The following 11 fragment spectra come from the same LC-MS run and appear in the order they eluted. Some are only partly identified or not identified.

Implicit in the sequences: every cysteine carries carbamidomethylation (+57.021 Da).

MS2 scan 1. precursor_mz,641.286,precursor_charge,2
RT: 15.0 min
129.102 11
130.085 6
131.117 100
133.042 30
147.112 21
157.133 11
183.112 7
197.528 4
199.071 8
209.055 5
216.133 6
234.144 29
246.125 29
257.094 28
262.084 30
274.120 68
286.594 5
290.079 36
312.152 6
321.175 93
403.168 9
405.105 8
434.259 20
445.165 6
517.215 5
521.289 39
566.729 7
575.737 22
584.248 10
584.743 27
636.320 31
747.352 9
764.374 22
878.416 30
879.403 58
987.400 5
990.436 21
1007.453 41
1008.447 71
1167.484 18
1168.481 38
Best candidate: ICEN(+0.98)QDSISSK
ID confidence: 98%
Matched peaks:
321.175 y3
1008.447 y9
274.120 b2
879.403 y8
521.289 y5
1168.481 y10
290.079 int(CE)
636.320 y6
262.084 int(CE-CO)
133.042 imm. C(cam)
234.144 y2
246.125 a2
584.743 y10++
764.374 y7
575.737 y10-H2O++
990.436 y9-H2O
147.112 y1
434.259 y4
129.102 y1-H2O
747.352 y7-NH3
403.168 b3
405.105 int(CEN(+0.98))
130.085 y1-NH3
216.133 y2-H2O

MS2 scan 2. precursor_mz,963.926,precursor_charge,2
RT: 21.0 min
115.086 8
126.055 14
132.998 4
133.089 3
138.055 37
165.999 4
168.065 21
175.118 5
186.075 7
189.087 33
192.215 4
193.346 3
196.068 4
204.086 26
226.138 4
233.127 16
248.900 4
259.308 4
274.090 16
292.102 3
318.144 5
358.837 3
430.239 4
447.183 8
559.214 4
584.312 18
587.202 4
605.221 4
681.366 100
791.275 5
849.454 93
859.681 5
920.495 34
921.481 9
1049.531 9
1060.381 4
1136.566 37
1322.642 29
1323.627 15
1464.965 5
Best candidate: DDGGPYGESEAPAPPGPGTR
ID confidence: 90%
Matched peaks:
681.366 y7
849.454 y9
1136.566 y12
920.495 y10
1322.642 y14
584.312 y6
1049.531 y11
447.183 int(PYGE)
175.118 y1
318.144 int(GPY)
791.275 b8
587.202 b6-H2O
1060.381 b11-H2O
430.239 y4
605.221 b6

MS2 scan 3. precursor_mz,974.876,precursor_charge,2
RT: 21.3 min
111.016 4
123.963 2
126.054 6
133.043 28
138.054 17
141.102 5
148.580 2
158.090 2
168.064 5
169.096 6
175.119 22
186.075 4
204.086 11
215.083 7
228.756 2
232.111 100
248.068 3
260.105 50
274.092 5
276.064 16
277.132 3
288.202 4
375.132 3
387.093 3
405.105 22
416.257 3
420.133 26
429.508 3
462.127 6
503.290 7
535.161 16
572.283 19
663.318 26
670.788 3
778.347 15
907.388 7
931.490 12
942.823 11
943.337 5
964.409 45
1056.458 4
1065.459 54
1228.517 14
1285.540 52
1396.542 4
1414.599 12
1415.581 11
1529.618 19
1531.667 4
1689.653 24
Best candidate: CVCDEGYTGEDCSQLR
ID confidence: 99%
Matched peaks:
232.111 a2
1065.459 y9
1285.540 y11
260.105 b2
964.409 y8
133.043 a1
420.133 b3
663.318 y5
1689.653 y14
175.119 y1
405.105 int(CDE)
1529.618 y13
276.064 int(CD)
535.161 b4
778.347 y6
1228.517 y10
1414.599 y12
503.290 y4
907.388 y7
462.127 int(CDEG)
288.202 y2
416.257 y3
375.132 int(VCD)
248.068 int(CS)
387.093 int(CDE-H2O)
158.090 y1-NH3

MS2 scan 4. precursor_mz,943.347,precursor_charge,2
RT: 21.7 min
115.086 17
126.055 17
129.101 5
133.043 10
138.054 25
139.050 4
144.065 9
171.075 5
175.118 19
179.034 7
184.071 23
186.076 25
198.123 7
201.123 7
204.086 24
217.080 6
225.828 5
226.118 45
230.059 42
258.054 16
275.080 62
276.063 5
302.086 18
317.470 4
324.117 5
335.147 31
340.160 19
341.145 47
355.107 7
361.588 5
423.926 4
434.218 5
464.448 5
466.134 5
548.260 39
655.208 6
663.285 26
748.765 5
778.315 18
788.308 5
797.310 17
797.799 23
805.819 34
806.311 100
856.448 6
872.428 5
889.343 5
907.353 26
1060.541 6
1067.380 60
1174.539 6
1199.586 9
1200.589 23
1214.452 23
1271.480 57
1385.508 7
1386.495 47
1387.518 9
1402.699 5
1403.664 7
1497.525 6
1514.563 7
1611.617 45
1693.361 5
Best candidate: CNPQN(+0.98)GFCEDDNVCR
ID confidence: 98%
Matched peaks:
806.311 y13++
275.080 b2
1067.380 y8
1271.480 y10
341.145 int(PQN(+0.98))
1386.495 y11
226.118 int(PQ)
1611.617 y13
548.260 y4
335.147 y2
663.285 y5
907.353 y7
797.799 y13-NH3++
1214.452 y9
340.160 int(NPQ)
175.118 y1
778.315 y6
797.310 y13-H2O++
258.054 b2-NH3
133.043 a1
198.123 int(PQ-CO)
355.107 b3-NH3
1514.563 y12
655.208 b6-NH3
1497.525 y12-NH3
889.343 y7-H2O
434.218 y3

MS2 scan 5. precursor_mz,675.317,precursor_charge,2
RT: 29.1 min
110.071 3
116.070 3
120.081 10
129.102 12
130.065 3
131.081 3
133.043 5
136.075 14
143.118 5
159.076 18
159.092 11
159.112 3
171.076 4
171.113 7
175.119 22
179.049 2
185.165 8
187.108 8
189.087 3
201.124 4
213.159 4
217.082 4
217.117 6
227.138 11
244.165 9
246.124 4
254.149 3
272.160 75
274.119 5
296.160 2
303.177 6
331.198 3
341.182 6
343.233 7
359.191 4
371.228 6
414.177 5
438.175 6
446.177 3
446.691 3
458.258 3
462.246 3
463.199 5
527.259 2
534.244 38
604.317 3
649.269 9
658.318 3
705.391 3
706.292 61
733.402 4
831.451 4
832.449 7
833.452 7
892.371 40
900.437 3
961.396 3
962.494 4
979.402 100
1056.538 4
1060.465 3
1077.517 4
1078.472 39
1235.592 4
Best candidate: TGIVSWGDACGAR
ID confidence: 99%
Matched peaks:
979.402 y9
272.160 b3
706.292 y7
892.371 y8
1078.472 y10
534.244 y5
175.119 y1
159.076 b2
159.092 imm. W
244.165 a3
649.269 y6
187.108 int(VS)
185.165 int(IV-CO)
171.113 int(GI)
343.233 a4
371.228 b4
438.175 y8-NH3++
303.177 y3
133.043 imm. C(cam)
143.118 int(GI-CO)
274.119 int(SW)
213.159 int(IV)
246.124 int(SW-CO)
961.396 y9-H2O
159.112 int(VS-CO)
254.149 b3-H2O
131.081 a2
458.258 b5
446.177 y4-NH3
446.691 y8++
1060.465 y10-H2O

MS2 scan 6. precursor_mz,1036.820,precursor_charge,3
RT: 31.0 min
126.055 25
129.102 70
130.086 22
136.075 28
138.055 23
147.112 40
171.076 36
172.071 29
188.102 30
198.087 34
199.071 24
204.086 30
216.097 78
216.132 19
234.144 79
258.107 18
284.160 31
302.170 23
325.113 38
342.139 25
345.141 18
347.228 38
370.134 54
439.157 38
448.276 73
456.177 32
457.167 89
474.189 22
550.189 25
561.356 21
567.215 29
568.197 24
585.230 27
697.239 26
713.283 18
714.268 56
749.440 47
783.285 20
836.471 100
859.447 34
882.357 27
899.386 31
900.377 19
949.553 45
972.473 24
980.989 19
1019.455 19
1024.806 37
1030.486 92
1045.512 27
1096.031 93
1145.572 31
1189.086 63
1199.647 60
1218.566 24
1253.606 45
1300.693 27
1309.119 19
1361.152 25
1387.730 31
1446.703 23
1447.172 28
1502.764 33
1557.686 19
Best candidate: QSGNSQESVTEQDSKDSTYSLSSTLTLSK as its M+1 isotope
ID confidence: 90%
Matched peaks:
836.471 y8
1096.031 y20++
1030.486 prec-H2O+++
457.167 b5-NH3
234.144 y2
216.097 b2
448.276 y4
129.102 y1-H2O
1189.086 y22++
1199.647 y11
714.268 b7-NH3
370.134 b4-NH3
749.440 y7
949.553 y9
1253.606 y23++
147.112 y1
347.228 y3
859.447 y16++
198.087 b2-H2O
1502.764 y14
456.177 b5-H2O
284.160 int(STL-H2O)
1145.572 y21++
899.386 b9-H2O
1387.730 y13
188.102 a2
172.071 int(GN)
136.075 imm. Y
1045.512 y19++
1300.693 y12
585.230 b6-NH3
1361.152 y25++
972.473 y18-NH3++
199.071 b2-NH3
302.170 int(STL)
130.086 y1-NH3
474.189 b5
561.356 y5
216.132 y2-H2O
900.377 b9-NH3
1309.119 y24-NH3++
980.989 y18++
258.107 int(QE)
345.141 int(SQE)
713.283 b7-H2O

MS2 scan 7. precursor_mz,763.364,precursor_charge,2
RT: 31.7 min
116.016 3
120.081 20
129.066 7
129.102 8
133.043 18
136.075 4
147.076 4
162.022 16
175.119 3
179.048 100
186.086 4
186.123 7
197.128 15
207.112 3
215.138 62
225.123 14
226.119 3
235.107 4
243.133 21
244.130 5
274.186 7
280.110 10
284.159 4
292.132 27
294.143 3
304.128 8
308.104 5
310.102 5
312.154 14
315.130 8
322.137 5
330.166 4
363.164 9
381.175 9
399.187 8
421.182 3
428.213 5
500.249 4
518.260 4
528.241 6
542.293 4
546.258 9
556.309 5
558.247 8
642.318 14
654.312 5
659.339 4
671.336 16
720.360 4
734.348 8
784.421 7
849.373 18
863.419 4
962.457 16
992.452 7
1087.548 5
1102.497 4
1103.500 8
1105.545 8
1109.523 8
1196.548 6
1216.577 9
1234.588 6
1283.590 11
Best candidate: ELSSFIDKGQELC
ID confidence: 99%
Matched peaks:
179.048 y1
215.138 a2
292.132 y2
243.133 b2
120.081 imm. F
133.043 imm. C(cam)
849.373 y7
962.457 y8
225.123 b2-H2O
312.154 b3-H2O
1283.590 y11
546.258 b5-H2O
1216.577 b11-H2O
1105.545 b10
734.348 y6
399.187 b4-H2O
304.128 int(SSF-H2O)
1109.523 y9
315.130 int(GQE)
186.123 int(KG)
1196.548 y10
1234.588 b11
322.137 int(SSF)
244.130 int(DK)
428.213 int(GQEL)
186.086 int(GQ)
330.166 b3
659.339 b6-H2O
235.107 int(SF)
207.112 int(SF-CO)

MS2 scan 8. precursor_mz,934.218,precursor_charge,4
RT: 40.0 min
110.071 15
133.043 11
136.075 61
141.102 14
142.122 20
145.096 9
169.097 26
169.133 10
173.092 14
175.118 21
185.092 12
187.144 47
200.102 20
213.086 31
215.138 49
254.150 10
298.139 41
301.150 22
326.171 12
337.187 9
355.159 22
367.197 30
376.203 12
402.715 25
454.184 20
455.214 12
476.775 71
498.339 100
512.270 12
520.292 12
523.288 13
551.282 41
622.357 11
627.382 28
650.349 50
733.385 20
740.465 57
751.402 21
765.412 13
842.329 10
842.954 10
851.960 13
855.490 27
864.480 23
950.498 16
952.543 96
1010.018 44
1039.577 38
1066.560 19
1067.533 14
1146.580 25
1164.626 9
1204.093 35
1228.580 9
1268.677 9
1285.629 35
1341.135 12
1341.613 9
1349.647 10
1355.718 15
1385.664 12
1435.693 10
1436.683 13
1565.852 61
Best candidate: ITPAEGPVVTAQYDCLGCVHPISTQSPDLEPILR
ID confidence: 99%
Matched peaks:
498.339 y4
952.543 y8
476.775 y8++
1565.852 y14
136.075 imm. Y
740.465 y6
215.138 b2
187.144 a2
1010.018 y18++
298.139 int(PAE)
551.282 b6-H2O
1039.577 y9
1285.629 y22++
1204.093 y21++
213.086 int(PD)
627.382 y5
855.490 y7
169.097 int(PA)
1146.580 y20++
864.480 b9
301.150 int(TAQ)
355.159 int(PAEG)
175.118 y1
454.184 int(GCVH)
200.102 int(AQ)
1066.560 y19++
1355.718 y12
110.071 imm. H
141.102 int(PA-CO)
173.092 int(TA)
765.412 b8
851.960 y15++
455.214 int(PDLE)
1341.135 y23-NH3++
326.171 int(PDL)
520.292 y9++
185.092 int(SP)
512.270 b5
133.043 imm. C(cam)
1435.693 y25++
842.954 y15-H2O++
1349.647 y23++
254.150 int(GPV)
145.096 int(TA-CO)
1268.677 y11
1164.626 b12

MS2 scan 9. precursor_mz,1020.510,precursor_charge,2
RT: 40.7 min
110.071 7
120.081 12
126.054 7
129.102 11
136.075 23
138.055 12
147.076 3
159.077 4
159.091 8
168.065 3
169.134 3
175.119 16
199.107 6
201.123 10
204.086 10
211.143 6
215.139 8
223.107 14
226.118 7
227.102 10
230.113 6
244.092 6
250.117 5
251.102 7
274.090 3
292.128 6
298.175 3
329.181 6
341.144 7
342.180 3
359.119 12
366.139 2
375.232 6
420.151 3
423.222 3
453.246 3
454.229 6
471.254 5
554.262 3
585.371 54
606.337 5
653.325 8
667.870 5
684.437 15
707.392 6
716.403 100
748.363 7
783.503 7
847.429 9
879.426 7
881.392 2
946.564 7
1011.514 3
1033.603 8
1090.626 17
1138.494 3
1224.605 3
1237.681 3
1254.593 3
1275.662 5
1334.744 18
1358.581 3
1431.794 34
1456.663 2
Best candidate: SYQN(+0.98)DPPFGSYVVPITVR
ID confidence: 70%
Other possibilities: SYQ(+0.98)NDPPFGSYVVPITVR - 25%
These differ only in where the modification sits.
Matched peaks, assuming the first:
716.403 y13++
585.371 y5
1431.794 y13
136.075 imm. Y
1334.744 y12
1090.626 y10
175.119 y1
684.437 y6
223.107 a2
359.119 int(QN(+0.98)D)
120.081 imm. F
201.123 int(TV)
1033.603 y9
215.139 int(IT)
783.503 y7
946.564 y8
251.102 b2
375.232 y3
244.092 int(QN(+0.98))
707.392 y13-H2O++
292.128 int(YQ)
211.143 int(PI)
667.870 y12++
342.180 int(PPF)
1237.681 y11

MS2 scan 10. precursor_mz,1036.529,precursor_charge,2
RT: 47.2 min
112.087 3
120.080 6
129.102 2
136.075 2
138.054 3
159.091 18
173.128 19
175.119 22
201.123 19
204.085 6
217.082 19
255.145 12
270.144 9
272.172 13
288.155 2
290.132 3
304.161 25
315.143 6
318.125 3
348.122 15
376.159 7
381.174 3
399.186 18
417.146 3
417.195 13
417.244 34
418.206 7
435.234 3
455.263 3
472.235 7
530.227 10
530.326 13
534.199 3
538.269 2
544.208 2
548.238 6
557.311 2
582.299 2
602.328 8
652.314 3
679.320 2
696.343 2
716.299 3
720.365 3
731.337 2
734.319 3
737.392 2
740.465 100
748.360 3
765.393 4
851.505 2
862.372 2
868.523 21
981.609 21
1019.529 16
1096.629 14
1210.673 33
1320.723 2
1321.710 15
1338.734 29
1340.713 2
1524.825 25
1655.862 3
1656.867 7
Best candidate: SISEMWQNDLQPLLIER
ID confidence: 99%
Matched peaks:
740.465 y6
417.244 y3
1210.673 y10
1338.734 y11
304.161 y2
1524.825 y12
175.119 y1
868.523 y7
981.609 y8
173.128 a2
217.082 int(SE)
201.123 b2
399.186 b4-H2O
159.091 imm. W
1321.710 y11-NH3
348.122 int(SEM)
1096.629 y9
530.326 y4
417.195 b4
530.227 b5-H2O
270.144 b3-H2O
315.143 int(WQ)
548.238 b5
1655.862 y13
734.319 b6
290.132 int(MW-CO)
112.087 imm. R-NH3
716.299 b6-H2O
534.199 int(SEMW)
318.125 int(MW)
862.372 b7
1320.723 y11-H2O
851.505 y7-NH3
288.155 b3

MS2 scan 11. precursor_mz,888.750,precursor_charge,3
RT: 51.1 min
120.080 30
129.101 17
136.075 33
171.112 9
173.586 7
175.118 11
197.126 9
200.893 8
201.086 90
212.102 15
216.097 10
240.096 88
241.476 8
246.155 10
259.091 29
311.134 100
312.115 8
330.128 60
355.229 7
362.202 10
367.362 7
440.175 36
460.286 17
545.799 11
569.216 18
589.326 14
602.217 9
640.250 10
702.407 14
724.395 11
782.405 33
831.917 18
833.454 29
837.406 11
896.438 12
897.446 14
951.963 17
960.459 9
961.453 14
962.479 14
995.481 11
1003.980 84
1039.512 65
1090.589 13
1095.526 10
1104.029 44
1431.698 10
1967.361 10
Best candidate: Q(+0.98)QAEEASQESENELKEMIETLAR
ID confidence: 95%
Matched peaks:
311.134 b3-H2O
201.086 int(AE)
240.096 b2-H2O
1003.980 y17++
1039.512 y18++
330.128 int(AEE)
1104.029 y19++
440.175 b4-H2O
259.091 int(EE)
833.454 y7
831.917 y14++
569.216 b5-H2O
460.286 y4
951.963 y16-NH3++
589.326 y5
702.407 y6
962.479 y8
1090.589 y9
896.438 y15++
545.799 y9++
995.481 y17-NH3++
175.118 y1
246.155 y2
216.097 int(SQ)
640.250 b6-H2O
1095.526 y19-NH3++
960.459 y16++
312.115 b3-NH3

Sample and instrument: The sample was sourced from Homo sapiens. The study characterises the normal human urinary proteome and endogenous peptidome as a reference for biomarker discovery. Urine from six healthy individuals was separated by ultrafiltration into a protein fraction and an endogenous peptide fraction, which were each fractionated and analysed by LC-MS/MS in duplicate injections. Conditions of this sample: material: urine; clinical group: healthy; extract: protein fraction (ultrafiltration retentate, digested); fraction: fraction 3-5; method: LC-MS/MS, Q Exactive. Method used for fragmentation: HCD.